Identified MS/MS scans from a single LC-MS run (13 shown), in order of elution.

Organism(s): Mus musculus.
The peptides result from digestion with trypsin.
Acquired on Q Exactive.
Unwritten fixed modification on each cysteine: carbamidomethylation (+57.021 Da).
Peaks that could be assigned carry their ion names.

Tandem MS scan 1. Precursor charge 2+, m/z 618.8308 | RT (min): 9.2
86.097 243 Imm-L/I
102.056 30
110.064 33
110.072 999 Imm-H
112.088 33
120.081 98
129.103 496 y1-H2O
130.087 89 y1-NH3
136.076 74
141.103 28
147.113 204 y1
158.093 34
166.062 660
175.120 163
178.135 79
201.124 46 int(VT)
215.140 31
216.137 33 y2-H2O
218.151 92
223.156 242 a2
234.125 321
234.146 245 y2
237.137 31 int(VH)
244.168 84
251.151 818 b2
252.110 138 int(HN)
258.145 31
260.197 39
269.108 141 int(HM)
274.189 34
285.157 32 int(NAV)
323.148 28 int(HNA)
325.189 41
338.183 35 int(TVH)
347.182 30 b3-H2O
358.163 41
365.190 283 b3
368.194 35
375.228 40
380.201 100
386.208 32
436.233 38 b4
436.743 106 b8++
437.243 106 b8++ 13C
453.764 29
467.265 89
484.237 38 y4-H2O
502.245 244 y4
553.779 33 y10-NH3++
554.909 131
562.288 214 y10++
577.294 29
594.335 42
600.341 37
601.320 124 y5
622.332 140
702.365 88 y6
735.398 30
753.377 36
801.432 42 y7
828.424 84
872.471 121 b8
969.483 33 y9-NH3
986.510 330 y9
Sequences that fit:
  IHNAVTVHMSK: 0.99
Elemental formula: C53H89N17O15S; Calculated monoisotopic mass: 1235.6445 Da; Intensity explained: 67%

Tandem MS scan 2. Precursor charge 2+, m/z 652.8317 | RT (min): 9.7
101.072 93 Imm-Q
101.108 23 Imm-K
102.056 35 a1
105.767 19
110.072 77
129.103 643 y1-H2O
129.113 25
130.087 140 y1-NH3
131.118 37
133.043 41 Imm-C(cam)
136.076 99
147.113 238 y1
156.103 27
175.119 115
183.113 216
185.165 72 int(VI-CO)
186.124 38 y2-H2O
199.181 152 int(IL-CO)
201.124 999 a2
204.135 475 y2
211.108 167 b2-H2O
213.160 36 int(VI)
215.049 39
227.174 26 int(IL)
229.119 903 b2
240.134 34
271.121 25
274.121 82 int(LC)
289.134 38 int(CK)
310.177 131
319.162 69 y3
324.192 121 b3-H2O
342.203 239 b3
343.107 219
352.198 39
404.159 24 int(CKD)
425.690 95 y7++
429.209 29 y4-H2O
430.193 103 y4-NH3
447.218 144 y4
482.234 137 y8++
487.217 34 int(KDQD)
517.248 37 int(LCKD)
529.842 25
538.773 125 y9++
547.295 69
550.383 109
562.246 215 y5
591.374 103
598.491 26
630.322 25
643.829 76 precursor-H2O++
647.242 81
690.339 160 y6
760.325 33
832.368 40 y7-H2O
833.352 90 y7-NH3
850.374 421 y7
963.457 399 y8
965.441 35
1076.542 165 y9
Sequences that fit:
  EVILCKDQDGK: 0.99
Elemental formula: C54H93N15O20S; Calculated monoisotopic mass: 1303.6442 Da; Intensity explained: 81%

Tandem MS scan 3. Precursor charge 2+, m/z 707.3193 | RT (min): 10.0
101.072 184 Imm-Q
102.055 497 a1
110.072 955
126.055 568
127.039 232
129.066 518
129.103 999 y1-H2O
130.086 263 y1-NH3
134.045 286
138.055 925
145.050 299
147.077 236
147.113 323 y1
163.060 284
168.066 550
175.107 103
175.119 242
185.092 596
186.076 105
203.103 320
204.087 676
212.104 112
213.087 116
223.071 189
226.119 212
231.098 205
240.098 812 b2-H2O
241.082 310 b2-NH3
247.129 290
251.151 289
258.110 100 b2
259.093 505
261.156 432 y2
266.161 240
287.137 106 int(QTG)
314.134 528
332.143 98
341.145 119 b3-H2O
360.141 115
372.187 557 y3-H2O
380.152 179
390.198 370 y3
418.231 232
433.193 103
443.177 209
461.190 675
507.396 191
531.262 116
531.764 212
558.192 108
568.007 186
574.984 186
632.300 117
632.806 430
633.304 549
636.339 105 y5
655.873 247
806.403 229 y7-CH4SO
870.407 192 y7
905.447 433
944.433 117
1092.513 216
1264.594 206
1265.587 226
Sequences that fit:
  EQTGQSM[+15.9949]FVENK: 0.99
Elemental formula: C58H92N16O23S; Calculated monoisotopic mass: 1412.6242 Da; Intensity explained: 28%

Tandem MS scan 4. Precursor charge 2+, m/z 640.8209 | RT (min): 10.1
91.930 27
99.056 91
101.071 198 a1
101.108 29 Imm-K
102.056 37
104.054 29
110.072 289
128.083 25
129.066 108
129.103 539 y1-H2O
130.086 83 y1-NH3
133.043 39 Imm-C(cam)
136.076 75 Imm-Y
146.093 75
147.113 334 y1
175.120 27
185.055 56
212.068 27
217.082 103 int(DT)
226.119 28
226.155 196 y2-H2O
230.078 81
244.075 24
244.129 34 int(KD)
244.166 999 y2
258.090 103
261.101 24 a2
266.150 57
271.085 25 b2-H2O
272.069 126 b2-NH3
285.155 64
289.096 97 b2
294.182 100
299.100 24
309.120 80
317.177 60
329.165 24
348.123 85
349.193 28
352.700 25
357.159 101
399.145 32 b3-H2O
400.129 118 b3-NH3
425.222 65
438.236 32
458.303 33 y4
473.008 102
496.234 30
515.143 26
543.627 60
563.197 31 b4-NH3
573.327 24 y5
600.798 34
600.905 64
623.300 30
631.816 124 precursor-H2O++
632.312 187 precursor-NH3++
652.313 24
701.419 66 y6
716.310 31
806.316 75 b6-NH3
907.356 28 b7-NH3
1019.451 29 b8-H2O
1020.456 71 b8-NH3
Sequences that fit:
  QCQYKDTLPK: 0.99
Elemental formula: C55H89N15O18S; Calculated monoisotopic mass: 1279.6231 Da; Intensity explained: 63%

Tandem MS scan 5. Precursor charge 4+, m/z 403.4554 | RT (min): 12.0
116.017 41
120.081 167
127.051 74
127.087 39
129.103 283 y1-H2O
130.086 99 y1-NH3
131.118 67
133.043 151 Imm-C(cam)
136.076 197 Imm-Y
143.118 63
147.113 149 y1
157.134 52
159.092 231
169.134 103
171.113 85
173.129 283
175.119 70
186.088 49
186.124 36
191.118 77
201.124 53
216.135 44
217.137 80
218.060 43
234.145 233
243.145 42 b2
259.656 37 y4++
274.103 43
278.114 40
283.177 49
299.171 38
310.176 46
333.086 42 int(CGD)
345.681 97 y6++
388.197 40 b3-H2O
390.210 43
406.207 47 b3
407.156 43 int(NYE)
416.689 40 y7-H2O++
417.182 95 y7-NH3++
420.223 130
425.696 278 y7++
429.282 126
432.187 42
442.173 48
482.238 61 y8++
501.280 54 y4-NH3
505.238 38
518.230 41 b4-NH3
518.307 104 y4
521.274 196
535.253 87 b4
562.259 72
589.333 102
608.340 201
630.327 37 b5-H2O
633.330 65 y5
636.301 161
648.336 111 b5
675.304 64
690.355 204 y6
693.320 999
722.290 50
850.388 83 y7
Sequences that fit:
  KNYELLCGDNTRK: 0.99
Elemental formula: C67H111N21O23S; Calculated monoisotopic mass: 1609.7882 Da; Intensity explained: 36%

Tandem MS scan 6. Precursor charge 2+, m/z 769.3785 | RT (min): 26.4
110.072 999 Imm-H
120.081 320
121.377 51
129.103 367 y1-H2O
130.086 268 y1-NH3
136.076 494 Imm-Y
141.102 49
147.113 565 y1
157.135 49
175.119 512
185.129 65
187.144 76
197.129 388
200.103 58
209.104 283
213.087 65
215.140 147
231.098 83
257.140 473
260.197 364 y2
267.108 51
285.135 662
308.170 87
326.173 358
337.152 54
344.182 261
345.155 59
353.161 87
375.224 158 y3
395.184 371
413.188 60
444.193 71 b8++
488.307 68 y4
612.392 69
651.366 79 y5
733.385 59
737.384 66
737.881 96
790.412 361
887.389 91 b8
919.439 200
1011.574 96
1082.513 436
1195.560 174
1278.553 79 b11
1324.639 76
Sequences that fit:
  HYQAGMQAYIDIK: 0.90
Elemental formula: C69H104N18O20S; Calculated monoisotopic mass: 1536.7395 Da; Intensity explained: 36%

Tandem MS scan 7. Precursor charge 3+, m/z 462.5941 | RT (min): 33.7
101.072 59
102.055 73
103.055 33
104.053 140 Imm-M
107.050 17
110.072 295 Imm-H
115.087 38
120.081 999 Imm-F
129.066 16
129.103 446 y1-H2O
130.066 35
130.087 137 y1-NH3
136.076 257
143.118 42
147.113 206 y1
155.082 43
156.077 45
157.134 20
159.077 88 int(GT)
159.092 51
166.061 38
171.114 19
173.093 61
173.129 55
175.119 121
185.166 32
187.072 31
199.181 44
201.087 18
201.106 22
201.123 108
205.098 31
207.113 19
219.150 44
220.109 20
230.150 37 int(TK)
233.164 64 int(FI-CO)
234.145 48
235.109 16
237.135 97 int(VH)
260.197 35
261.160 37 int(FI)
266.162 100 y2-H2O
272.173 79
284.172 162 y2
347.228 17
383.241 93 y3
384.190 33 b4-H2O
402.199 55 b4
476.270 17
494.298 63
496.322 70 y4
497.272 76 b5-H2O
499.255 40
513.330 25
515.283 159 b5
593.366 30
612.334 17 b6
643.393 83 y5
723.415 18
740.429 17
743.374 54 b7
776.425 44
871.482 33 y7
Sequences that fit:
  DGTKIPMFIVHK: 0.99
Elemental formula: C64H104N16O16S; Calculated monoisotopic mass: 1384.7537 Da; Intensity explained: 65%

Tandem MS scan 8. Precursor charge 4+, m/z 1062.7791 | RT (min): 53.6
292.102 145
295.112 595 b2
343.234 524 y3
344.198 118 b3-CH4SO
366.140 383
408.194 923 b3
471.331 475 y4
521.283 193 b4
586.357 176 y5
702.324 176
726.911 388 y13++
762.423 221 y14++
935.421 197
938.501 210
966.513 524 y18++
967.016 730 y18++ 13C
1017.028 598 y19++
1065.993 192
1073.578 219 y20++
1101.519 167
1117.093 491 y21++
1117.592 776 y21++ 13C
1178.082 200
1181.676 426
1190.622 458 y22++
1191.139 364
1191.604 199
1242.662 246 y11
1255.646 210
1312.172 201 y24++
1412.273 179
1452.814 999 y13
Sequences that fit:
  M[+15.9949]FILDKVEGDTCSLNEFSITGSTYAPIGEVQKDDKPVK: 0.90
Elemental formula: C186H295N45O64S2; Calculated monoisotopic mass: 4247.0654 Da; Intensity explained: 74%

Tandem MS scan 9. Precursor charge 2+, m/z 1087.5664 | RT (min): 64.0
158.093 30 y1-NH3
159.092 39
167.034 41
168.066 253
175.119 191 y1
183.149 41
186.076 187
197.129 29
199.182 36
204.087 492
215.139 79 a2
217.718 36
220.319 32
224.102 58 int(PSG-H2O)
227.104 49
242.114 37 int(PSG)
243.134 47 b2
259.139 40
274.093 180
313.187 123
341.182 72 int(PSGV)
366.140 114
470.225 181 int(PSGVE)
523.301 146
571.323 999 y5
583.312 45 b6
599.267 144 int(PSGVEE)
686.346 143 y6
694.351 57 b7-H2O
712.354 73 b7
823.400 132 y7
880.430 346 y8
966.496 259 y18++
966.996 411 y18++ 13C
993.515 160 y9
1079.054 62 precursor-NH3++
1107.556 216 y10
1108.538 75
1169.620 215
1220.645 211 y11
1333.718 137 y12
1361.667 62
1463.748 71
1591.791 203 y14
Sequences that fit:
  ELPSGVEELLNLGHDPLADR: 0.99
Elemental formula: C94H152N26O33; Calculated monoisotopic mass: 2173.1015 Da; Intensity explained: 65%

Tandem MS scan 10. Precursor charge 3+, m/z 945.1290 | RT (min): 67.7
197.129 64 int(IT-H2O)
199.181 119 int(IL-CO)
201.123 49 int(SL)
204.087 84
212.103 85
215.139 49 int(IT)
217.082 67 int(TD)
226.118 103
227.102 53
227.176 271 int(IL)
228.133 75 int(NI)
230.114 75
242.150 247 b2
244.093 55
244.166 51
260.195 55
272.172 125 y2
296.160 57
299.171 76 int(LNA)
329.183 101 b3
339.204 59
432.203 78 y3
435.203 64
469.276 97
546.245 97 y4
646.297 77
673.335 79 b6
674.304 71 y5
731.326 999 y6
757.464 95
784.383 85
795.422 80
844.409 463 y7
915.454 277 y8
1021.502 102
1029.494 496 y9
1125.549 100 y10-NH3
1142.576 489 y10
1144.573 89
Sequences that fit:
  LQSLCASGCSNITDAILNALGQNCPR: 0.90
Elemental formula: C114H193N37O41S3; Calculated monoisotopic mass: 2832.3317 Da; Intensity explained: 76%

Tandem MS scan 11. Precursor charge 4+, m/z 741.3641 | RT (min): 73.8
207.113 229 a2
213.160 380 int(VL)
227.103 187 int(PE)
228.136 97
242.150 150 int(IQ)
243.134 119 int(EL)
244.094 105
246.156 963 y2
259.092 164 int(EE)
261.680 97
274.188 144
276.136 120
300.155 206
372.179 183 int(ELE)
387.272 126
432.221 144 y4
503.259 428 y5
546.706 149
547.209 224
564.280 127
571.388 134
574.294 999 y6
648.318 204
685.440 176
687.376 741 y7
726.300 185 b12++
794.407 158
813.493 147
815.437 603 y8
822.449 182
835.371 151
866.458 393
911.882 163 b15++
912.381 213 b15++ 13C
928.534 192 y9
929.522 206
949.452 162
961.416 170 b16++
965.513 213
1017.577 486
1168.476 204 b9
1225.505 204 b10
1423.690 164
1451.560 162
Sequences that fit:
  SFCERFPEDGPELEEVLIQLAAADAR: 0.90
Elemental formula: C129H200N34O44S; Calculated monoisotopic mass: 2961.4178 Da; Intensity explained: 60%

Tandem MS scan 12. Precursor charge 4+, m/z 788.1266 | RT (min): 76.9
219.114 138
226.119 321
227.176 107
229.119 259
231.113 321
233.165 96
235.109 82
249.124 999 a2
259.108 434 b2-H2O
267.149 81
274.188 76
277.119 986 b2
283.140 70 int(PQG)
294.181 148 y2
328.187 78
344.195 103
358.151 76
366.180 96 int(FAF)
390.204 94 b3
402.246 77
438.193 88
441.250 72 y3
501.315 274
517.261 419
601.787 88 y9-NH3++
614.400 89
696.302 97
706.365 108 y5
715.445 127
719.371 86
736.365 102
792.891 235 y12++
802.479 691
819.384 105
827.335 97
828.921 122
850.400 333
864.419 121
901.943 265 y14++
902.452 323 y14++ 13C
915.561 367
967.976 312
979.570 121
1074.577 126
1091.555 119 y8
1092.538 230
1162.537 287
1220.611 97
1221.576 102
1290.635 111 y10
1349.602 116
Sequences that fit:
  EFIPDPQGSNMMFAFFAQHFTHQFFK: 0.90
Elemental formula: C150H201N35O37S2; Calculated monoisotopic mass: 3148.4364 Da; Intensity explained: 40%

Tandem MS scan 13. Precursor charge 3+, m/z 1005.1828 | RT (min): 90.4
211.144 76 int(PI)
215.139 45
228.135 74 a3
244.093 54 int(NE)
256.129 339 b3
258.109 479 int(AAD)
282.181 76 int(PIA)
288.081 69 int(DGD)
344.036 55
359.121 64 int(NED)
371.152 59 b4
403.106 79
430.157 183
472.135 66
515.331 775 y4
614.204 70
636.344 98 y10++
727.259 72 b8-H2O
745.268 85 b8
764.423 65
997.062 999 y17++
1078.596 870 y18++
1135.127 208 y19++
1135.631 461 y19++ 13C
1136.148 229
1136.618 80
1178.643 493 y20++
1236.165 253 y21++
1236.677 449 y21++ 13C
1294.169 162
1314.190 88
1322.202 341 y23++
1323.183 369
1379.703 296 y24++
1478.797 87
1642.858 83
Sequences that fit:
  [+42.0106]-AAADGDDSLYPIAVLIDELRNEDVQLR: 0.90
Elemental formula: C130H209N35O47; Calculated monoisotopic mass: 3012.5040 Da; Intensity explained: 80%